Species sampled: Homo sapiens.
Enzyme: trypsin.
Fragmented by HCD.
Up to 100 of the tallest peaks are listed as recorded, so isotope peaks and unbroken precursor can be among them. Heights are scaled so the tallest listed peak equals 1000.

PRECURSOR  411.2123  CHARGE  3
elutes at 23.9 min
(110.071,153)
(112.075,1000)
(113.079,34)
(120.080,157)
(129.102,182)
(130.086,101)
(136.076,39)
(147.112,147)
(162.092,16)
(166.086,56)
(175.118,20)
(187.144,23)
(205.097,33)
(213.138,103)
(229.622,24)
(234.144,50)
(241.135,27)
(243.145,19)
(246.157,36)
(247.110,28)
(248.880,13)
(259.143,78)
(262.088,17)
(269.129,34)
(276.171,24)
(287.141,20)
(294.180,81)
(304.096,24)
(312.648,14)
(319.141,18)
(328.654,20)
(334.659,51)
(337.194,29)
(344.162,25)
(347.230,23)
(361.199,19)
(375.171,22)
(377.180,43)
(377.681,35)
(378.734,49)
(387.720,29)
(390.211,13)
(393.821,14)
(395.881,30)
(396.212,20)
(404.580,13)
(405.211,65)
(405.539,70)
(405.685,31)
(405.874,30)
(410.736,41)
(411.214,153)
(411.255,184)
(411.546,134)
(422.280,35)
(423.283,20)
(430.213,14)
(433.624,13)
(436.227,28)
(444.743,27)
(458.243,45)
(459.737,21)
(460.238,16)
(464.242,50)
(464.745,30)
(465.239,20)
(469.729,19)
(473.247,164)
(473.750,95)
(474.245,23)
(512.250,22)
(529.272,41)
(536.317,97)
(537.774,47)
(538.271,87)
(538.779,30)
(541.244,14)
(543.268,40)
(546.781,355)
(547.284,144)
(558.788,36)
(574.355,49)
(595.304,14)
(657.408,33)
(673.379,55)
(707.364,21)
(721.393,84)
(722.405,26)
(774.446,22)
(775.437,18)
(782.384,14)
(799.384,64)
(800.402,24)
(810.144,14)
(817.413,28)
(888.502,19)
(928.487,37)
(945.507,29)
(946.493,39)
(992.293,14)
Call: (ac)-PFGNTHNKFK - 0.99
Formula: C57H82N16O15; Precursor error: +0.4 ppm; Share of listed intensity explained: 68%; Protein: Creatine kinase M-type (CKM, P06732); Location: 2-11; Measured neutral mass: 1230.615 Da
Peak identities: 110.071 is imm. H | 112.075 is a1 | 113.079 is a1 13C | 120.080 is imm. F | 129.102 is y1-H2O | 130.086 is y1-NH3 | 147.112 is y1 | 205.097 is int. FG | 243.145 is int. NK | 259.143 is a2 | 269.129 is b2-H2O | 276.171 is y2-H2O | 287.141 is b2 | 294.180 is y2 | 319.141 is int. FGN | 337.194 is y5++ | 344.162 is b3 | 387.720 is y6++ | 405.211 is precursor-H2O+++ | 405.539 is precursor-NH3+++ | 405.685 is b7++ | 405.874 is precursor-NH3+++ 13C | 411.214 is precursor+++ | 411.546 is precursor+++ 13C | 422.280 is y3 | 423.283 is y3 13C | 436.227 is y7-NH3++ | 444.743 is y7++ | 464.242 is y8-H2O++ | 464.745 is y8-H2O++ 13C | 469.729 is b8++ | 473.247 is y8++ | 473.750 is y8++ 13C | 536.317 is y4 | 537.774 is y9-H2O++ | 538.271 is y9-NH3++ | 541.244 is b5-H2O | 543.268 is b9++ | 546.781 is y9++ | 547.284 is y9++ 13C | 673.379 is y5 | 945.507 is y8